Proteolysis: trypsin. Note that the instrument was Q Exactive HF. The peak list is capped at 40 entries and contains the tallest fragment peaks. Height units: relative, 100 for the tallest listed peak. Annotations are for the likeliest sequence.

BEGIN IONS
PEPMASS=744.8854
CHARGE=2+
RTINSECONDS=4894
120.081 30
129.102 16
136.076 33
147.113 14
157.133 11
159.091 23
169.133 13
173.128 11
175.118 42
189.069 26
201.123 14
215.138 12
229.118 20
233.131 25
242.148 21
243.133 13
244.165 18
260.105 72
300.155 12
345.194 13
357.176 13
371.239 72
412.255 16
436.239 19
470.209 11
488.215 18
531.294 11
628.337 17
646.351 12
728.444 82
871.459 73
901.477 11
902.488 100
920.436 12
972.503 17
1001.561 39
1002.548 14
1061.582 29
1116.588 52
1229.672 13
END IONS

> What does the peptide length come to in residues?
Residue count: 13.

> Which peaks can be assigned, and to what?
175.118 is y1 +R; 371.239 is y3 +PV; 728.444 is y6 +PFI; 902.488 is y7 +C[+71.0371]; 1001.561 is y8 +V; 1116.588 is y9 +D; 1229.672 is y10 +L; 189.069 is b2 +MG; 260.105 is b3 +A; 488.215 is b5 +LD; 470.209 is b5-H2O; 201.123 is LD-CO internal; 229.118 is LD internal; 242.148 is GAL internal; 300.155 is ALD internal; 357.176 is GALD internal; 120.081 is imm F

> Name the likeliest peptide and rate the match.
MGALDVC[+71.0371]PFIPVR
Assignment confidence: 99%
Competing matches: -
Likely also present: QYLSGELEVELTPQGTLAER (3+, m/z 745.05): 646.351 is y6; 871.459 is y8; 920.436 is b8; 972.503 is y9